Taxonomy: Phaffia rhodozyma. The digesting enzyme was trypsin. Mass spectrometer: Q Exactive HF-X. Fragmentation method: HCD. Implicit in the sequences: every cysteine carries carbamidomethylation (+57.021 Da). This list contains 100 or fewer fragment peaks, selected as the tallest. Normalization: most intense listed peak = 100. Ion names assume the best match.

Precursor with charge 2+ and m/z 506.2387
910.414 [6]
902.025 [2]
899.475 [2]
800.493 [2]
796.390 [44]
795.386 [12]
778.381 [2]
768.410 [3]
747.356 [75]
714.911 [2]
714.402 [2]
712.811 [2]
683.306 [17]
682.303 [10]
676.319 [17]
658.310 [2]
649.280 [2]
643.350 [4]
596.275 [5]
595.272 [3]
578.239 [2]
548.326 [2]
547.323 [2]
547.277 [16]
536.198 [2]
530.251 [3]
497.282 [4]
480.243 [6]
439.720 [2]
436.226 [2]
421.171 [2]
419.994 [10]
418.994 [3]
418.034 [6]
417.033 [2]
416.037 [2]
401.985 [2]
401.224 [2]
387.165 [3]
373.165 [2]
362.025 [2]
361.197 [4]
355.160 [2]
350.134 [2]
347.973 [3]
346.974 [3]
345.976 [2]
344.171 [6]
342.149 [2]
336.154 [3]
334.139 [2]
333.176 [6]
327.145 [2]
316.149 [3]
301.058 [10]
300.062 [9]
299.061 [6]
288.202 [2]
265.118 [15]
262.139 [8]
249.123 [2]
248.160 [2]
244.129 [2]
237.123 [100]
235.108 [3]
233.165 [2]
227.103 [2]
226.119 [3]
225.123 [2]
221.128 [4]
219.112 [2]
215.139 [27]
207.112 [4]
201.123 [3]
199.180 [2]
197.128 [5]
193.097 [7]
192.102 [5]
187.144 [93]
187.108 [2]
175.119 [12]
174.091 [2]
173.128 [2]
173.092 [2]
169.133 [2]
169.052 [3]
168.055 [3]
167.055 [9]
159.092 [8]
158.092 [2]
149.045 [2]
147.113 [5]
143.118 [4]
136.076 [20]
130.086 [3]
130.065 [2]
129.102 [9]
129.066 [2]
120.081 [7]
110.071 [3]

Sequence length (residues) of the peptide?
A total of 7 residues.

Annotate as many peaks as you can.
237.123 [a_2]; 747.356 [y_5]; 136.076 [imm Y]; 676.319 [y_4]; 547.277 [y_3]; 265.118 [b_2]; 175.119 [y_1]; 159.092 [imm W]; 344.171 [y_2-NH3]; 910.414 [y_6]; 361.197 [y_2]; 530.251 [y_3-NH3]; 336.154 [b_3]; 387.165 [internal-AEW]; 658.310 [y_4-H2O]; 158.092 [y_1-NH3]

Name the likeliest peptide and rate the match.
1. TYAEWWR - confident
Another precursor seems to contribute: TLLSDFADK, 2+, precursor 505.26. Ions: 147.113 [y_1]; 215.139 [b_2]; 262.139 [y_2]; 333.176 [y_3]; 480.243 [y_4]; 595.272 [y_5]; 682.303 [y_6]; 795.386 [y_7]